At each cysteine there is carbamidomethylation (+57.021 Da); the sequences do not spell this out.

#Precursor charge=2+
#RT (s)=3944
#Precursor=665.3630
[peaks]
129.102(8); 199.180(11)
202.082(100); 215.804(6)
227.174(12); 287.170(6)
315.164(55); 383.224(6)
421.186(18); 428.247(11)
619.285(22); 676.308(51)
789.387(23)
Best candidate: SNILLIGPTGCGK
Probability: 0.75
Competing matches: SNILLLGPTGCGK, probability 0.20
Mass alone cannot separate the I and L versions.
Precursor neutral mass: 1328.711 Da
Peak assignments (first sequence):
129.102 → y1-H2O
199.180 → int. IL-CO
202.082 → b2
227.174 → int. IL
287.170 → a3
315.164 → b3
421.186 → y4
428.247 → b4
619.285 → y6
676.308 → y7
789.387 → y8

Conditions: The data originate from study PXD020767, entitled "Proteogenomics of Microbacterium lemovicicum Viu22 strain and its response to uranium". The sample was sourced from Microbacterium sp. LEw-1055. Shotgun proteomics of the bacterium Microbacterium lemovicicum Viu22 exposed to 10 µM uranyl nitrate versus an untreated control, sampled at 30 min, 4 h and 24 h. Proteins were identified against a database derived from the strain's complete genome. Conditions of this sample: strain: Viu22. Protease used: trypsin. Note that the instrument was Q Exactive HF.